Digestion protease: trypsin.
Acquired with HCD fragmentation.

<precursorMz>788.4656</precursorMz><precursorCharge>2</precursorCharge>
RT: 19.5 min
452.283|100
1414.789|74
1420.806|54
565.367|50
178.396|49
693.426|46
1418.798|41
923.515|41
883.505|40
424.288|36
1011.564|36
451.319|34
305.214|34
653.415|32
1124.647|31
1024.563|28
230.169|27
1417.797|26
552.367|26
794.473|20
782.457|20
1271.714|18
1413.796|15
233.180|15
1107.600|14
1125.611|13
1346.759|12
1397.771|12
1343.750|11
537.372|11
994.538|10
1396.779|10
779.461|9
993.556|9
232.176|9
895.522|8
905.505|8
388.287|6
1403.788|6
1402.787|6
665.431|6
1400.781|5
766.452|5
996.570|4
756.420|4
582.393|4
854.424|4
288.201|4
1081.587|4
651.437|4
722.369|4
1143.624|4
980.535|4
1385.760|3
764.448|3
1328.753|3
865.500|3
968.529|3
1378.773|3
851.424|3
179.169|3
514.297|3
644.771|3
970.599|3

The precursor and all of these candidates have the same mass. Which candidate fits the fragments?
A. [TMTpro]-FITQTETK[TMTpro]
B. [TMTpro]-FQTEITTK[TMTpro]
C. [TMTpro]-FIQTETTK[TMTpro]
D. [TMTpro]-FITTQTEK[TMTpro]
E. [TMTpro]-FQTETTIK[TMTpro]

Answer: C

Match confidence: almost certain
What each peak is: [(305.21, "cleaved tag"), (424.29, "a1"), (451.32, "y1"), (452.28, "b1"), (537.37, "a2"), (552.37, "y2"), (565.37, "b2"), (653.42, "y3"), (665.43, "a3"), (693.43, "b3"), (764.45, "y4-H2O"), (779.46, "precursor-H2O²⁺"), (782.46, "y4"), (794.47, "b4"), (865.50, "y5-H2O"), (883.51, "y5"), (895.52, "a5"), (905.51, "b5-H2O"), (923.52, "b5"), (993.56, "y6-H2O"), (994.54, "y6-NH3"), (996.57, "a6"), (1011.56, "y6"), (1024.56, "b6"), (1107.60, "b7-H2O"), (1124.65, "y7"), (1125.61, "b7")]